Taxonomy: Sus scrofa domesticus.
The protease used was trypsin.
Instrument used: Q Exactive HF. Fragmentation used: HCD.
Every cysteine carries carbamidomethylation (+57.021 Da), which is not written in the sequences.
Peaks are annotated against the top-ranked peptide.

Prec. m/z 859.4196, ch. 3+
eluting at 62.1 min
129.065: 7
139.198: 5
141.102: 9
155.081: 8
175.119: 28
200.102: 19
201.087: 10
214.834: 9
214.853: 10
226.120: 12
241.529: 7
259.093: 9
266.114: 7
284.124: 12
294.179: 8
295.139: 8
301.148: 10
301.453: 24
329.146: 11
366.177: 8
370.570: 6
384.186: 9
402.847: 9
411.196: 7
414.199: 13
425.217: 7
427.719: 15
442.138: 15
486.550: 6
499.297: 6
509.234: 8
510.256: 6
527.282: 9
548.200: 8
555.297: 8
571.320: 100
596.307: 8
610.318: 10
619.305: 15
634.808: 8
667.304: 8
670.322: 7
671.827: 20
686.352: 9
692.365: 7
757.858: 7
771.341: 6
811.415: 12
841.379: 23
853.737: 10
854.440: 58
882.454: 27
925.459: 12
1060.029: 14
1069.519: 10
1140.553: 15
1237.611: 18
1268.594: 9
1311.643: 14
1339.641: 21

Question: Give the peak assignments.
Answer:
129.07 → b2
155.08 → internal PG
200.10 → b3
201.09 → internal AE
226.12 → internal PQ
259.09 → internal EE
284.12 → internal PAD
301.15 → a4
329.15 → b4
384.19 → internal PAGSA
411.20 → internal PGQQ
427.72 → y8++
509.23 → internal PADPQ
571.32 → y5
610.32 → y13-H2O++
619.31 → y13++
634.81 → b12++
670.32 → b13++
686.35 → y6
811.42 → y17++
841.38 → b8-NH3
853.74 → prec-NH3+++
854.44 → y8
925.46 → y9
1060.03 → y21++
1069.52 → y11
1140.55 → b11
1237.61 → y13
1268.59 → b12
1311.64 → a13
1339.64 → b13

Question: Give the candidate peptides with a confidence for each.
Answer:
1) AGAEEPFRPGQQAPAGSAPADPQAQK (0.99)

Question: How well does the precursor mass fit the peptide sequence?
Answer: The error is -1.8 ppm relative to the theoretical m/z of 859.4211.